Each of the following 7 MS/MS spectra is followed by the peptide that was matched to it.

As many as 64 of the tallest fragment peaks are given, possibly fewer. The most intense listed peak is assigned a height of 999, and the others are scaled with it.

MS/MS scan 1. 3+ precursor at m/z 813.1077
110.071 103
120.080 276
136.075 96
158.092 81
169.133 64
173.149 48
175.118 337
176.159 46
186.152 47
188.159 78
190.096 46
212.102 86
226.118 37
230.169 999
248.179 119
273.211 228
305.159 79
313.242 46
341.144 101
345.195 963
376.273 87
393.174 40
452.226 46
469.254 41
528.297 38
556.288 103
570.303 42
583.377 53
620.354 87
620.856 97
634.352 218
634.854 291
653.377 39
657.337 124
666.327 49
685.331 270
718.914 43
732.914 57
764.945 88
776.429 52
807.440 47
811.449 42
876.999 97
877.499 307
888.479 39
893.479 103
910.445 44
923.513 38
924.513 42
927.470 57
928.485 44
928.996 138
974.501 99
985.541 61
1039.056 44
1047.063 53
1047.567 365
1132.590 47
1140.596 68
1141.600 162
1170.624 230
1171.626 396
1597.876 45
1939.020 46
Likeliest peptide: [+229.1629]-DPNEPQK[+229.1629]PVSAYALFFR - confident, 99%
Mods: a TMT 6/10/11-plex tag on the N-terminus and a TMT 6/10/11-plex tag on K7
Formula: C108[13C]8H175N25[15N]2O30
Bond coverage: 11 of 16
Fragment assignments:
110.071 103 n/a
120.080 276 imm. F
136.075 96 imm. Y
158.092 81 y1-NH3
169.133 64 n/a
173.149 48 n/a
175.118 337 y1
176.159 46 n/a
186.152 47 n/a
188.159 78 n/a
190.096 46 n/a
212.102 86 n/a
226.118 37 n/a
230.169 999 intact tag
248.179 119 n/a
273.211 228 n/a
305.159 79 y2-NH3
313.242 46 n/a
341.144 101 internal PNE
345.195 963 b1
376.273 87 n/a
393.174 40 internal SAYA
452.226 46 y3-NH3
469.254 41 y3
528.297 38 a3
556.288 103 b3
570.303 42 n/a
583.377 53 internal PQK[+229.1629]
620.354 87 n/a
620.856 97 n/a
634.352 218 b7++
634.854 291 b7++ 13C
653.377 39 y5
657.337 124 a4
666.327 49 n/a
685.331 270 b4
718.914 43 n/a
732.914 57 n/a
764.945 88 n/a
776.429 52 n/a
807.440 47 parent-NH3+++
811.449 42 b11++
876.999 97 y13++
877.499 307 n/a
888.479 39 n/a
893.479 103 n/a
910.445 44 b6
923.513 38 internal PNEPQK[+229.1629]
924.513 42 internal PNEPQK[+229.1629] 13C
927.470 57 n/a
928.485 44 b13++
928.996 138 n/a
974.501 99 y8
985.541 61 n/a
1039.056 44 n/a
1047.063 53 y16++
1047.567 365 n/a
1132.590 47 n/a
1140.596 68 n/a
1141.600 162 n/a
1170.624 230 y10
1171.626 396 n/a
1597.876 45 n/a
1939.020 46 n/a

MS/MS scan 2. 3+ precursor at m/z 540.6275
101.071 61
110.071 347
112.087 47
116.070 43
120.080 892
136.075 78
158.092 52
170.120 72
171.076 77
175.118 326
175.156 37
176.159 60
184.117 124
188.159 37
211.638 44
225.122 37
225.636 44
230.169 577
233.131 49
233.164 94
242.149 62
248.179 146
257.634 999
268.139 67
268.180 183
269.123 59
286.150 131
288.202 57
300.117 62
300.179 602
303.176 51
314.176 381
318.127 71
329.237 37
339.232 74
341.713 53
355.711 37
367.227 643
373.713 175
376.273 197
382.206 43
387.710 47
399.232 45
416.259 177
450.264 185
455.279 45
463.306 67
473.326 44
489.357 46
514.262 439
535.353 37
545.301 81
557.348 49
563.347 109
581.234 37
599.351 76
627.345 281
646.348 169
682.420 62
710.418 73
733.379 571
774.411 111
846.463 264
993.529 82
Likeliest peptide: [+229.1629]-HM[+15.9949]LFISTELQR - confident, 99%
Mods: a TMT 6/10/11-plex tag on the N-terminus and oxidation on M2
Formula: C69[13C]4H119N18[15N]O20S
Bond coverage: 10 of 10
Organism: Mus musculus
Fragment assignments:
101.071 61 imm. Q
110.071 347 imm. H
112.087 47 imm. R-NH3
116.070 43 n/a
120.080 892 imm. F
136.075 78 n/a
158.092 52 y1-NH3
170.120 72 n/a
171.076 77 n/a
175.118 326 y1
175.156 37 n/a
176.159 60 n/a
184.117 124 b1++
188.159 37 n/a
211.638 44 n/a
225.122 37 n/a
225.636 44 n/a
230.169 577 intact tag
233.131 49 n/a
233.164 94 n/a
242.149 62 internal LQ
248.179 146 n/a
257.634 999 b2++
268.139 67 n/a
268.180 183 n/a
269.123 59 n/a
286.150 131 y2-NH3
288.202 57 n/a
300.117 62 internal STE-H2O
300.179 602 n/a
303.176 51 y2
314.176 381 b3++
318.127 71 internal STE
329.237 37 n/a
339.232 74 a1
341.713 53 n/a
355.711 37 n/a
367.227 643 b1
373.713 175 n/a
376.273 197 n/a
382.206 43 n/a
387.710 47 b4++
399.232 45 y3-NH3
416.259 177 y3
450.264 185 b2-CH4SO
455.279 45 n/a
463.306 67 n/a
473.326 44 n/a
489.357 46 n/a
514.262 439 b2
535.353 37 n/a
545.301 81 y4
557.348 49 n/a
563.347 109 b3-CH4SO
581.234 37 n/a
599.351 76 a3
627.345 281 b3
646.348 169 y5
682.420 62 n/a
710.418 73 b4-CH4SO
733.379 571 y6
774.411 111 b4
846.463 264 y7
993.529 82 y8

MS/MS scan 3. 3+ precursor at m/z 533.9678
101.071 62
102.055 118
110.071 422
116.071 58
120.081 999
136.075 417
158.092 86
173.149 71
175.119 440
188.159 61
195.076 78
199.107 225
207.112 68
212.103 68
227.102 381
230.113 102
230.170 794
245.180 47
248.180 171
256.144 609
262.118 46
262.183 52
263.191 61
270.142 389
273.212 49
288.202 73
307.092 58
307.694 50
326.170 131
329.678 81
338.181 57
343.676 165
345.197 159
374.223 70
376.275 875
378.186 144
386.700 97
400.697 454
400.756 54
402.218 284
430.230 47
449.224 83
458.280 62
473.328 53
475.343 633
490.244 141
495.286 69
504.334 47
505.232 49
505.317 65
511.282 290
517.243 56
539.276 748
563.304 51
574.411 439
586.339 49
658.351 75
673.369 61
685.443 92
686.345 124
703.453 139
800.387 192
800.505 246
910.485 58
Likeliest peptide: [+229.1629]-DGHFNPEVVK[+229.1629] - confident, 99%
Mods: a TMT 6/10/11-plex tag on the N-terminus and a TMT 6/10/11-plex tag on K10
Formula: C67[13C]8H116N16[15N]2O20
Bond coverage: 9 of 9
Organism: Mus musculus
Fragment assignments:
101.071 62 n/a
102.055 118 imm. E
110.071 422 imm. H
116.071 58 n/a
120.081 999 imm. F
136.075 417 n/a
158.092 86 n/a
173.149 71 n/a
175.119 440 n/a
188.159 61 n/a
195.076 78 n/a
199.107 225 internal PE-CO
207.112 68 n/a
212.103 68 internal NP
227.102 381 internal PE
230.113 102 n/a
230.170 794 intact tag
245.180 47 n/a
248.180 171 n/a
256.144 609 n/a
262.118 46 internal FN
262.183 52 n/a
263.191 61 n/a
270.142 389 b3++
273.212 49 n/a
288.202 73 n/a
307.092 58 n/a
307.694 50 n/a
326.170 131 internal PEV
329.678 81 n/a
338.181 57 n/a
343.676 165 b4++
345.197 159 b1
374.223 70 a2
376.275 875 y1
378.186 144 n/a
386.700 97 n/a
400.697 454 b5++
400.756 54 y5++
402.218 284 b2
430.230 47 n/a
449.224 83 b6++
458.280 62 n/a
473.328 53 n/a
475.343 633 y2
490.244 141 n/a
495.286 69 n/a
504.334 47 n/a
505.232 49 b7-NH3++
505.317 65 n/a
511.282 290 a3
517.243 56 n/a
539.276 748 b3
563.304 51 n/a
574.411 439 y3
586.339 49 n/a
658.351 75 a4
673.369 61 n/a
685.443 92 y4-H2O
686.345 124 b4
703.453 139 y4
800.387 192 b5
800.505 246 y5
910.485 58 n/a

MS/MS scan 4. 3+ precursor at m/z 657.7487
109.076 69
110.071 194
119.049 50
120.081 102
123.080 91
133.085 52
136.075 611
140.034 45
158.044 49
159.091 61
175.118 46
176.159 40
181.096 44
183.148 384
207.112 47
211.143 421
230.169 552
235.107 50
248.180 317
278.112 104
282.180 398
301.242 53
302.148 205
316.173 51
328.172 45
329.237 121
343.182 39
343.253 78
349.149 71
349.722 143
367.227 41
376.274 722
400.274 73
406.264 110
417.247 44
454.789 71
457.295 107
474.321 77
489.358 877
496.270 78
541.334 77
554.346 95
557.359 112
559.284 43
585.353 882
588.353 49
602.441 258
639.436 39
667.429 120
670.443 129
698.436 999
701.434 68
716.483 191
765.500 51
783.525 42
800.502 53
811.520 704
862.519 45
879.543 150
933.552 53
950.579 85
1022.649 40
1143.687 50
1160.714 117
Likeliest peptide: [+229.1629]-VAGQLLPLAYNLLK[+229.1629] - confident, 99%
Mods: a TMT 6/10/11-plex tag on the N-terminus and a TMT 6/10/11-plex tag on K14
Formula: C88[13C]8H161N19[15N]2O22
Bond coverage: 12 of 13
Organism: Mus musculus
Fragment assignments:
109.076 69 n/a
110.071 194 n/a
119.049 50 n/a
120.081 102 n/a
123.080 91 n/a
133.085 52 n/a
136.075 611 imm. Y
140.034 45 n/a
158.044 49 n/a
159.091 61 n/a
175.118 46 n/a
176.159 40 n/a
181.096 44 n/a
183.148 384 internal LP-CO
207.112 47 internal AY-CO
211.143 421 internal LP
230.169 552 intact tag
235.107 50 internal AY
248.180 317 n/a
278.112 104 internal YN
282.180 398 internal PLA
301.242 53 a1
302.148 205 n/a
316.173 51 n/a
328.172 45 n/a
329.237 121 b1
343.182 39 n/a
343.253 78 n/a
349.149 71 internal AYN
349.722 143 n/a
367.227 41 n/a
376.274 722 y1
400.274 73 b2
406.264 110 n/a
417.247 44 n/a
454.789 71 n/a
457.295 107 b3
474.321 77 n/a
489.358 877 y2
496.270 78 n/a
541.334 77 n/a
554.346 95 n/a
557.359 112 a4
559.284 43 internal PLAYN
585.353 882 b4
588.353 49 n/a
602.441 258 y3
639.436 39 n/a
667.429 120 n/a
670.443 129 a5
698.436 999 b5
701.434 68 n/a
716.483 191 y4
765.500 51 n/a
783.525 42 a6
800.502 53 n/a
811.520 704 b6
862.519 45 y5-NH3
879.543 150 y5
933.552 53 y6-NH3
950.579 85 y6
1022.649 40 n/a
1143.687 50 y8-NH3
1160.714 117 y8

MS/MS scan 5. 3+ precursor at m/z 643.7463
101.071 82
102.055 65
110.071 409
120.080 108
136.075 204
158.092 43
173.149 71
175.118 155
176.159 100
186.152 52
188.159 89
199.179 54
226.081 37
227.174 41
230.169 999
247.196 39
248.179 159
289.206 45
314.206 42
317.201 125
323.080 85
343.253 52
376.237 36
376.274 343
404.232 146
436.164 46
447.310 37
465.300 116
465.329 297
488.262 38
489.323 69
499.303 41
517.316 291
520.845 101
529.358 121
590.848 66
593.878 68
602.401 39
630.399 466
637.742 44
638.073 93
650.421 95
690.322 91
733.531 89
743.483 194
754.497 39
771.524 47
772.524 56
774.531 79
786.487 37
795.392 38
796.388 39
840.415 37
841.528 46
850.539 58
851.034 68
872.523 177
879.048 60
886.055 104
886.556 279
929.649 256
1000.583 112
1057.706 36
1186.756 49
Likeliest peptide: [+229.1629]-SSLLIEQPVK[+229.1629]K[+229.1629] - confident, 99%
Mods: a TMT 6/10/11-plex tag on the N-terminus, a TMT 6/10/11-plex tag on K10 and a TMT 6/10/11-plex tag on K11
Formula: C80[13C]12H160N17[15N]3O23
Bond coverage: 9 of 10
Organism: Mus musculus
Fragment assignments:
101.071 82 imm. Q
102.055 65 imm. E
110.071 409 n/a
120.080 108 n/a
136.075 204 n/a
158.092 43 n/a
173.149 71 n/a
175.118 155 n/a
176.159 100 n/a
186.152 52 n/a
188.159 89 n/a
199.179 54 internal LL-CO
226.081 37 n/a
227.174 41 internal LL
230.169 999 intact tag
247.196 39 n/a
248.179 159 n/a
289.206 45 a1
314.206 42 internal SLL
317.201 125 b1
323.080 85 n/a
343.253 52 n/a
376.237 36 a2
376.274 343 y1
404.232 146 b2
436.164 46 n/a
447.310 37 n/a
465.300 116 n/a
465.329 297 y4++
488.262 38 n/a
489.323 69 a3
499.303 41 b3-H2O
517.316 291 b3
520.845 101 y5-NH3++
529.358 121 y5++
590.848 66 n/a
593.878 68 y6++
602.401 39 a4
630.399 466 b4
637.742 44 parent-H2O+++
638.073 93 parent-NH3+++
650.421 95 y7++
690.322 91 n/a
733.531 89 y2
743.483 194 b5
754.497 39 y9-H2O++
771.524 47 n/a
772.524 56 n/a
774.531 79 n/a
786.487 37 n/a
795.392 38 n/a
796.388 39 n/a
840.415 37 n/a
841.528 46 n/a
850.539 58 n/a
851.034 68 n/a
872.523 177 b6
879.048 60 n/a
886.055 104 n/a
886.556 279 n/a
929.649 256 y4
1000.583 112 b7
1057.706 36 y5
1186.756 49 y6

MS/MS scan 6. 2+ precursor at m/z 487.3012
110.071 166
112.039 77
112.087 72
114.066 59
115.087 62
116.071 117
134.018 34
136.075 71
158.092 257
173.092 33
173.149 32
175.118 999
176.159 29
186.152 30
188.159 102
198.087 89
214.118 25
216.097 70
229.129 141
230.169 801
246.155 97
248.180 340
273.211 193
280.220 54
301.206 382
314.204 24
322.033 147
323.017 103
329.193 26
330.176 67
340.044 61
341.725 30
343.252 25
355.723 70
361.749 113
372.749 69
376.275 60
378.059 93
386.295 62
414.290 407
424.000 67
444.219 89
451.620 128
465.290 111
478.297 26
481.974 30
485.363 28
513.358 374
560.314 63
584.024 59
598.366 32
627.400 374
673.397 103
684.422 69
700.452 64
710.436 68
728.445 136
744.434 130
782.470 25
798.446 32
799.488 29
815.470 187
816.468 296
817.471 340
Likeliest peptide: [+229.1629]-AIVNTAR - confident, 99%
Mods: a TMT 6/10/11-plex tag on the N-terminus
Formula: C39[13C]4H77N12[15N]O12
Bond coverage: 6 of 6
Organism: Mus musculus
Fragment assignments:
110.071 166 n/a
112.039 77 n/a
112.087 72 imm. R-NH3
114.066 59 n/a
115.087 62 n/a
116.071 117 n/a
134.018 34 n/a
136.075 71 n/a
158.092 257 y1-NH3
173.092 33 internal TA
173.149 32 n/a
175.118 999 y1
176.159 29 n/a
186.152 30 n/a
188.159 102 n/a
198.087 89 internal NT-H2O
214.118 25 internal VN
216.097 70 internal NT
229.129 141 y2-NH3
230.169 801 intact tag
246.155 97 y2
248.180 340 n/a
273.211 193 a1
280.220 54 n/a
301.206 382 b1
314.204 24 n/a
322.033 147 n/a
323.017 103 n/a
329.193 26 y3-H2O
330.176 67 y3-NH3
340.044 61 n/a
341.725 30 n/a
343.252 25 n/a
355.723 70 n/a
361.749 113 n/a
372.749 69 n/a
376.275 60 n/a
378.059 93 n/a
386.295 62 a2
414.290 407 b2
424.000 67 n/a
444.219 89 y4-NH3
451.620 128 n/a
465.290 111 n/a
478.297 26 parent-H2O++
481.974 30 n/a
485.363 28 a3
513.358 374 b3
560.314 63 y5
584.024 59 n/a
598.366 32 n/a
627.400 374 b4
673.397 103 y6
684.422 69 n/a
700.452 64 a5
710.436 68 b5-H2O
728.445 136 b5
744.434 130 n/a
782.470 25 n/a
798.446 32 n/a
799.488 29 b6
815.470 187 n/a
816.468 296 n/a
817.471 340 n/a

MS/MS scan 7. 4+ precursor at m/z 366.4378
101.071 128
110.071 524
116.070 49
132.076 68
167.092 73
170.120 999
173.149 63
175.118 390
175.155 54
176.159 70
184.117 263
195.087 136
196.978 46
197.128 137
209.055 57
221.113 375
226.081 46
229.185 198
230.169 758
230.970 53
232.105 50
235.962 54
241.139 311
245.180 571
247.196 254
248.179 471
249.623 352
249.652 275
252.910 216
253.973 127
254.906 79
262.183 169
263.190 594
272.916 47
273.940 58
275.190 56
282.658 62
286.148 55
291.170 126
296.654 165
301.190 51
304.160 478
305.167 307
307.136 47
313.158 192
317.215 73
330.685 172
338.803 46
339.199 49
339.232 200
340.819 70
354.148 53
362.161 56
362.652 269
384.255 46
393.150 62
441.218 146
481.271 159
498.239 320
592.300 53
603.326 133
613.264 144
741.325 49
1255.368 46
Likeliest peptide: [+229.1629]-HNQLQDGHER - confident, 99%
Mods: a TMT 6/10/11-plex tag on the N-terminus
Formula: C57[13C]4H96N21[15N]O20
Bond coverage: 9 of 9
Organism: Mus musculus
Fragment assignments:
101.071 128 imm. Q
110.071 524 imm. H
116.070 49 n/a
132.076 68 n/a
167.092 73 n/a
170.120 999 n/a
173.149 63 n/a
175.118 390 y1
175.155 54 n/a
176.159 70 n/a
184.117 263 b1++
195.087 136 n/a
196.978 46 n/a
197.128 137 n/a
209.055 57 n/a
221.113 375 y3++
226.081 46 n/a
229.185 198 n/a
230.169 758 intact tag
230.970 53 n/a
232.105 50 n/a
235.962 54 n/a
241.139 311 b2++
245.180 571 n/a
247.196 254 n/a
248.179 471 n/a
249.623 352 y4++
249.652 275 n/a
252.910 216 n/a
253.973 127 n/a
254.906 79 n/a
262.183 169 n/a
263.190 594 n/a
272.916 47 n/a
273.940 58 n/a
275.190 56 n/a
282.658 62 n/a
286.148 55 y2-H2O
291.170 126 n/a
296.654 165 b3-NH3++
301.190 51 n/a
304.160 478 y2
305.167 307 b3++
307.136 47 y5++
313.158 192 n/a
317.215 73 n/a
330.685 172 n/a
338.803 46 n/a
339.199 49 n/a
339.232 200 a1
340.819 70 n/a
354.148 53 n/a
362.161 56 y6-H2O++
362.652 269 y6-NH3++
384.255 46 n/a
393.150 62 n/a
441.218 146 y3
481.271 159 b2
498.239 320 y4
592.300 53 b3-NH3
603.326 133 n/a
613.264 144 y5
741.325 49 y6
1255.368 46 n/a

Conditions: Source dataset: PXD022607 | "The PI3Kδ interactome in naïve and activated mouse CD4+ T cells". The sample was prepared from Mus musculus. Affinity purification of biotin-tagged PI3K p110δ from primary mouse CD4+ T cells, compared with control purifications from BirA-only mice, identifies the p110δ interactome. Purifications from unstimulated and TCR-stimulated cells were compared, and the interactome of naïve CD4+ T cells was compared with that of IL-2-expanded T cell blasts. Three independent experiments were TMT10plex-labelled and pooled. The sample: material: CD4+ T cell blasts; extract: streptavidin affinity purification; mixed: p110δ-AviTag vs control pull-down, unstimulated vs TCR-stimulated. The proteins underwent trypsin digestion. The spectra come from Q Exactive Plus, and fragmentation was by HCD.